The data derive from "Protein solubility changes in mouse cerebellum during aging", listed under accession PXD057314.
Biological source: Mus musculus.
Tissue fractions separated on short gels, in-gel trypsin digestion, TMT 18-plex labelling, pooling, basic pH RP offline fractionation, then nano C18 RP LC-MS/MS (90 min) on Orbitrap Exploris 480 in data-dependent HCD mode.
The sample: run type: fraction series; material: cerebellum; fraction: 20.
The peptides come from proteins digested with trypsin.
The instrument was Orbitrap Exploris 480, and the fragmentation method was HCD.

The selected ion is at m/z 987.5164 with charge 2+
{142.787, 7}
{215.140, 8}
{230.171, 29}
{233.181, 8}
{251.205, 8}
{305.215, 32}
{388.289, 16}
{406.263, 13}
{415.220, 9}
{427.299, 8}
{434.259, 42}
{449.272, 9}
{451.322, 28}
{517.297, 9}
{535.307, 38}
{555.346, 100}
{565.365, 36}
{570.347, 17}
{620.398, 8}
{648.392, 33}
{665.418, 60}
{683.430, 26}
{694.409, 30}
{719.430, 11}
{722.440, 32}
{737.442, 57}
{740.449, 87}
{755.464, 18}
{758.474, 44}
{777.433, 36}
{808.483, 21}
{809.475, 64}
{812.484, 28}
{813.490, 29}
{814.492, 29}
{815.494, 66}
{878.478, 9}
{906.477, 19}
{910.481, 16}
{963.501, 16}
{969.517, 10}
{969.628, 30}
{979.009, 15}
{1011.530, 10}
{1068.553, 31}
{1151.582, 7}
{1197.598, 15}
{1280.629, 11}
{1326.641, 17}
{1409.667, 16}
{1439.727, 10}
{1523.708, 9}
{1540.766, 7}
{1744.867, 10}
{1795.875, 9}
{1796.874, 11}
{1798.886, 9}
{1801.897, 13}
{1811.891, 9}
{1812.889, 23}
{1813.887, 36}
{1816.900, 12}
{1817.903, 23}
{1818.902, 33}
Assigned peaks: {"451.32": "y1+", "565.37": "y2+", "694.41": "y3+", "910.48": "y5+", "1011.53": "y6+", "1068.55": "y7+", "1197.60": "y8+", "1326.64": "y9+", "1439.73": "y10+", "1540.77": "y11+", "434.26": "b1+", "535.31": "b2+", "648.39": "b3+", "777.43": "b4+", "906.48": "b5+", "963.50": "b6+", "1151.58": "b8+", "1280.63": "b9+", "1409.67": "b10+", "1523.71": "b11+", "517.30": "b2-H2O+", "406.26": "a1+", "620.40": "a3+", "878.48": "a5+", "979.01": "p-NH3++", "305.22": "cleaved tag"}
Leading candidate: [TMTpro]-ETLEEGTSEENK[TMTpro] (almost certain, 99%)
PTMs: a TMTpro tag on the N-terminus and a TMTpro tag on K12; Precursor mass error: +4.9 ppm; Explained intensity: 33%; Cleavages seen: 11 of 11; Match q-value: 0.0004; Source protein: General transcription factor IIIC, polypeptide 3 (Gtf3c3, Q3TMP1)